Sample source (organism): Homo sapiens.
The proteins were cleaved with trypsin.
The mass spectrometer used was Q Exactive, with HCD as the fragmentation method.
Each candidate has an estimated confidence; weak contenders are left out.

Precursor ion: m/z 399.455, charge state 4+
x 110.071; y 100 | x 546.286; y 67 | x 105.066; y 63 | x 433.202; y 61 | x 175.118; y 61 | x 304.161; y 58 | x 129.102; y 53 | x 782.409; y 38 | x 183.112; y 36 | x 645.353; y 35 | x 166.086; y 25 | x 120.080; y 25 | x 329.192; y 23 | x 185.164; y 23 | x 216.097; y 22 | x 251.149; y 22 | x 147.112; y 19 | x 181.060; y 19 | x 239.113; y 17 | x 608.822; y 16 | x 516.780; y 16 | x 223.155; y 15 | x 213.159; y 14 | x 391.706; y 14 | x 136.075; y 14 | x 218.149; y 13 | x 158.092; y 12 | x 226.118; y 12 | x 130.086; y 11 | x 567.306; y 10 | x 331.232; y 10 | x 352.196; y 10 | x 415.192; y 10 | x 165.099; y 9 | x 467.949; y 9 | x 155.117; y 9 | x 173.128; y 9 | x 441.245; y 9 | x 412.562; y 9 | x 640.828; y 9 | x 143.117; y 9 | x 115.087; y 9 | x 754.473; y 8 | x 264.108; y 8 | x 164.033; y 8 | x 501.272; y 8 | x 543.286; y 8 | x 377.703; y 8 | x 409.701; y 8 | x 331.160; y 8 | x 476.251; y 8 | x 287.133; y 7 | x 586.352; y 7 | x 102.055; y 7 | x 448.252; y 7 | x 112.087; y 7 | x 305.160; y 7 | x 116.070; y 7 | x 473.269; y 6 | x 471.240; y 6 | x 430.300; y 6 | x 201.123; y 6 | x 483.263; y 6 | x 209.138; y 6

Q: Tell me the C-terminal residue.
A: Arginine, written R.

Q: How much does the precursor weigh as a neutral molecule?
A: With 1.00728 as the proton mass, (m/z − 1.00728) × 4 = 1593.791 Da.

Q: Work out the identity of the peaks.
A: 175.12 y(1) +R, 304.16 y(2) +E, 433.20 y(3) +E, 546.29 y(4) +I, 645.35 y(5) +V, 782.41 y(6) +H, 391.71 y(6)++, 448.25 y(7)++ +L, 516.78 y(8)++ +H, 567.31 y(9)++ +T, 216.10 b(2) +SQ, 158.09 y(1)-NH3, 287.13 y(2)-NH3, 415.19 y(3)-H2O, 185.16 VI-CO internal, 213.16 VI internal, 223.16 HL-CO internal, 239.11 TH internal, 251.15 HL internal, 352.20 THL internal, 471.24 VIEE internal, 102.06 immonium E, 110.07 immonium H, 112.09 immonium R-NH3

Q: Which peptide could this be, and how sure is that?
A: SQVM(ox)THLHVIEER
Conf.: 99%